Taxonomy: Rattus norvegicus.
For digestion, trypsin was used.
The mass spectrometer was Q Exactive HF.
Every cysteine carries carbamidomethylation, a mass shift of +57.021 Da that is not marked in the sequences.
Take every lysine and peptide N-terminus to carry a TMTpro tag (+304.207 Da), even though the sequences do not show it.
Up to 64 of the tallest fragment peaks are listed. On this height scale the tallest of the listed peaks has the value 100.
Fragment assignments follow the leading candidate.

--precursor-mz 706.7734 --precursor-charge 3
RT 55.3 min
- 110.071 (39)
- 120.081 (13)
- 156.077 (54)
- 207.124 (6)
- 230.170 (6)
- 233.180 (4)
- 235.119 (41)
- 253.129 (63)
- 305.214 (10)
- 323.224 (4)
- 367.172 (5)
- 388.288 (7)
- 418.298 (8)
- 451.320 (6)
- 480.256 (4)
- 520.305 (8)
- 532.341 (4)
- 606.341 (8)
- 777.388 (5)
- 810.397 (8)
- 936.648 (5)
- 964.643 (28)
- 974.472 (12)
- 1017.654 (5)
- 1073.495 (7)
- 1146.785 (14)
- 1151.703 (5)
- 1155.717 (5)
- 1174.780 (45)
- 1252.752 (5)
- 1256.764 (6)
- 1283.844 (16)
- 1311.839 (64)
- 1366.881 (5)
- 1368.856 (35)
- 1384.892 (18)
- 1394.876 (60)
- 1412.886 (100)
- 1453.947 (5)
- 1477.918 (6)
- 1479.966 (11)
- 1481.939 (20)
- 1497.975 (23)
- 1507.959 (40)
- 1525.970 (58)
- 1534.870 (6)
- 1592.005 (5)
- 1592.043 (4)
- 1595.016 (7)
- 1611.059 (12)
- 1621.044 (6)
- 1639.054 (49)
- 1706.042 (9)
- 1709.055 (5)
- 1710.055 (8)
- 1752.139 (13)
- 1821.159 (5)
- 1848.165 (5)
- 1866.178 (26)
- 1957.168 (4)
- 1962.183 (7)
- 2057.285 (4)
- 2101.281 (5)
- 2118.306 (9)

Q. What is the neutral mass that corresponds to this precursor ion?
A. 2117.298 Da, from (m/z − 1.00728) × 3.

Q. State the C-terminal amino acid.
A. Histidine, H.

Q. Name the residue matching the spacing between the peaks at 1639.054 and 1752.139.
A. Observed difference: 113.085. Matching residue: leucine or isoleucine (L/I). Residue mass: 113.084.

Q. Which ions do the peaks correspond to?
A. y1 +H (156.08); y2 +P (253.13); y3 +N (367.17); y4 +L (480.26); b1 +I (418.30); b2 +N (532.34); b3 +K (964.64); b5 +PI (1174.78); b6 +H (1311.84); b7 +T (1412.89); b8 +I (1525.97); b9 +I (1639.05); b10 +L (1752.14); b11 +N (1866.18); y2-H2O (235.12); y9-H2O 2+ (520.31); b7-H2O (1394.88); b8-H2O (1507.96); b9-H2O (1621.04); b11-H2O (1848.17); a3 (936.65); a5 (1146.79); a6 (1283.84); a7 (1384.89); a8 (1497.98); a9 (1611.06); parent (2118.31); imm(H) (110.07); intact tag (305.21)

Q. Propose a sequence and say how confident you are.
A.
* INKPIHTIILNPH, 99%

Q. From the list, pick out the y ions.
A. y1, y2, y3 and y4.

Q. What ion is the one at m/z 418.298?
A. That peak, m/z 418.298, is b1: the first residue (I), charge 1+.

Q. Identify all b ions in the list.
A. b1, b2, b3, b5, b6, b7, b8, b9, b10 and b11.